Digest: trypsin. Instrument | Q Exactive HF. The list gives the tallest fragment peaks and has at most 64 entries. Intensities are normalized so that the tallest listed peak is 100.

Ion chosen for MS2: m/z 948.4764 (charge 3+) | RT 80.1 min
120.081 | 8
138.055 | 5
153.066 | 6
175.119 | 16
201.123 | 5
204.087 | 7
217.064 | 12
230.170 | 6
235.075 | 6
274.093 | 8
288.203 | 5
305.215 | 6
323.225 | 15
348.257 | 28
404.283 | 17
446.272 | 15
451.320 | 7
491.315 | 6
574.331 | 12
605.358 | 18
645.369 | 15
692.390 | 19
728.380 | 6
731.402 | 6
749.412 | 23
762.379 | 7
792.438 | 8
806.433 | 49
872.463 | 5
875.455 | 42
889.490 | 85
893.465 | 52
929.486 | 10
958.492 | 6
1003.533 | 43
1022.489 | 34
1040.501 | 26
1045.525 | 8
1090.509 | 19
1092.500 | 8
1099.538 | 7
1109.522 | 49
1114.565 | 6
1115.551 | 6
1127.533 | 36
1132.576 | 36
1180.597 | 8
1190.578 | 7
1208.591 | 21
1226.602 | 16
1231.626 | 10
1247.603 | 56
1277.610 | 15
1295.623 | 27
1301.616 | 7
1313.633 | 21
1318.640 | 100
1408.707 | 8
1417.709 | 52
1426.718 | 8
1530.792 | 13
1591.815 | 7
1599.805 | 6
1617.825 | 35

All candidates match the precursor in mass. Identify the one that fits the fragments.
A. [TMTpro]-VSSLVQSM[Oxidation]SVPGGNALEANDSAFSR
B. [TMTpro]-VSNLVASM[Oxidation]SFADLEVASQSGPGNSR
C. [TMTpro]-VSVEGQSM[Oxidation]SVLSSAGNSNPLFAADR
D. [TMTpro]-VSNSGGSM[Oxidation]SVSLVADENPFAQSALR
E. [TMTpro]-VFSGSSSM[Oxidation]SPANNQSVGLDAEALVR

D: [TMTpro]-VSNSGGSM[Oxidation]SVSLVADENPFAQSALR. Count of matched b and y ions: 4 for A, 4 for B, 4 for C, 26 for D and 3 for E.

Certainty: near certain, 99%
Fragment assignments:
175.12	y1
288.20	y2
446.27	y4
574.33	y5
645.37	y6
792.44	y7
889.49	y8
1003.53	y9
1132.58	y10
1247.60	y11
1318.64	y12
1417.71	y13
1530.79	y14
1617.83	y15
404.28	b1
491.32	b2
605.36	b3
692.39	b4
749.41	b5
806.43	b6
893.47	b7
1040.50	b8
1127.53	b9
1226.60	b10
1313.63	b11
1426.72	b12
872.46	y8-NH3
1114.57	y10-H2O
1115.55	y10-NH3
1301.62	y12-NH3
1599.81	y15-H2O
731.40	b5-H2O
875.46	b7-H2O
1022.49	b8-H2O
1109.52	b9-H2O
1208.59	b10-H2O
1295.62	b11-H2O
1408.71	b12-H2O
1099.54	a9
201.12	internal SL
217.06	internal SM[Oxidation]-H2O
235.08	internal SM[Oxidation]
120.08	immonium F
305.22	intact tag